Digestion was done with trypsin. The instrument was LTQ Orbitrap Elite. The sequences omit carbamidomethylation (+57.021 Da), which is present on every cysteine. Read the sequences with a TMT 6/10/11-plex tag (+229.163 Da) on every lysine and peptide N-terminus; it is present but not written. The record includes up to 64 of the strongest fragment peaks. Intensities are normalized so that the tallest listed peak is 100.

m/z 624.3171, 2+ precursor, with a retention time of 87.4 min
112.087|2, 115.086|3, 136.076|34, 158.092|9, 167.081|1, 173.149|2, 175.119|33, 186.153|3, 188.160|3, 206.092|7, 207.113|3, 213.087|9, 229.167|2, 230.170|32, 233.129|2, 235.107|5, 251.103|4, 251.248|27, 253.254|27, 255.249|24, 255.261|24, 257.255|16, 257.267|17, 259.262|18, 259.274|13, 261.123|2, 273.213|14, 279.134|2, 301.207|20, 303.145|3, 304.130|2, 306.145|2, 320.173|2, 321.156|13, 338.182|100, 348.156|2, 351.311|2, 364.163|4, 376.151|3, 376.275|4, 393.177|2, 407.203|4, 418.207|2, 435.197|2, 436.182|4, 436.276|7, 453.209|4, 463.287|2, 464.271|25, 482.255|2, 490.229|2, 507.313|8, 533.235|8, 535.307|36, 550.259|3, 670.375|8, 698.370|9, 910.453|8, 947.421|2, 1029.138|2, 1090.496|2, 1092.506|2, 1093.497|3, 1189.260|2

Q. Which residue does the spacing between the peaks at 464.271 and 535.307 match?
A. Gap: 71.036 | Match: alanine (A) | Residue mass: 71.037

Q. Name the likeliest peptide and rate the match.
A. AYAYPN(deam)YR
Match confidence: 99%

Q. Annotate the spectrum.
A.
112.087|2 [imm R-NH3], 115.086|3 [n/a], 136.076|34 [imm Y], 158.092|9 [y1-NH3], 167.081|1 [n/a], 173.149|2 [n/a], 175.119|33 [y1], 186.153|3 [n/a], 188.160|3 [n/a], 206.092|7 [n/a], 207.113|3 [int. YA-CO], 213.087|9 [int. PN(deam)], 229.167|2 [n/a], 230.170|32 [intact tag], 233.129|2 [int. YP-CO], 235.107|5 [int. YA], 251.103|4 [n/a], 251.248|27 [n/a], 253.254|27 [n/a], 255.249|24 [n/a], 255.261|24 [n/a], 257.255|16 [n/a], 257.267|17 [n/a], 259.262|18 [n/a], 259.274|13 [n/a], 261.123|2 [int. YP], 273.213|14 [a1], 279.134|2 [n/a], 301.207|20 [b1], 303.145|3 [n/a], 304.130|2 [n/a], 306.145|2 [n/a], 320.173|2 [y2-H2O], 321.156|13 [y2-NH3], 338.182|100 [y2], 348.156|2 [n/a], 351.311|2 [n/a], 364.163|4 [n/a], 376.151|3 [int. YPN(deam)], 376.275|4 [n/a], 393.177|2 [n/a], 407.203|4 [n/a], 418.207|2 [n/a], 435.197|2 [y3-H2O], 436.182|4 [y3-NH3], 436.276|7 [a2], 453.209|4 [y3], 463.287|2 [n/a], 464.271|25 [b2], 482.255|2 [n/a], 490.229|2 [n/a], 507.313|8 [a3], 533.235|8 [y4-NH3], 535.307|36 [b3], 550.259|3 [y4], 670.375|8 [a4], 698.370|9 [b4], 910.453|8 [b6], 947.421|2 [y7], 1029.138|2 [n/a], 1090.496|2 [n/a], 1092.506|2 [n/a], 1093.497|3 [n/a], 1189.260|2 [n/a]